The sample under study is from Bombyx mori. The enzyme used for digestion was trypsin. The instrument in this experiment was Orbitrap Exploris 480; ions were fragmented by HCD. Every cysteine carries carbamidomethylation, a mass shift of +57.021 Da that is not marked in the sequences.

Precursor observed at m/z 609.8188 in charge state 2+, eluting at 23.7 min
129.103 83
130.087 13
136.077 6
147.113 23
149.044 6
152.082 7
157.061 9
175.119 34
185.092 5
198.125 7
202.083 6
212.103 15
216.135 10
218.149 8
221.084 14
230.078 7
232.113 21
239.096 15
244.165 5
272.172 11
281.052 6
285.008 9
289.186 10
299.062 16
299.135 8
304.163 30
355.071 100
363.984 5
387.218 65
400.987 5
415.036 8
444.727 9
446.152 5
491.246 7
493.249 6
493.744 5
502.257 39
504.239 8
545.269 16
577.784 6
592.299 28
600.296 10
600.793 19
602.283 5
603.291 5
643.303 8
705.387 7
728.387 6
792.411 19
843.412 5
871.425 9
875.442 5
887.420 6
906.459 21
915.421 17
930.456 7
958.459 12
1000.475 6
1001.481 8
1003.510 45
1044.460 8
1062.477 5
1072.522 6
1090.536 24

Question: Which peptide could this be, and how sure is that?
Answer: KSPNSLTSDAAK, probability 99%

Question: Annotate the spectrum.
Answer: y1-H2O 129.10, y1-NH3 130.09, y1 147.11, b2-H2O 198.13, b2 216.14, y2 218.15, y3 289.19, int. SPN 299.14, y9-H2O++ 444.73, y5 491.25, y10-H2O++ 493.25, y10-NH3++ 493.74, y10++ 502.26, y6 592.30, int. PNSLTS 600.30, y7 705.39, b7 728.39, y8 792.41, y9 906.46, b9 930.46, b10 1001.48, y10 1003.51, b11 1072.52, y11 1090.54

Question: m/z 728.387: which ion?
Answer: The peak at m/z 728.387 is b7: the first 7 residues (KSPNSLT), charge 1+.

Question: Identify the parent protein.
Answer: Apoptosis inhibitor 5 (A0A8R2QWN3), residues 372 to 383.

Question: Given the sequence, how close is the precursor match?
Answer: With a calculated m/z of 609.8199, the error comes to -1.7 ppm.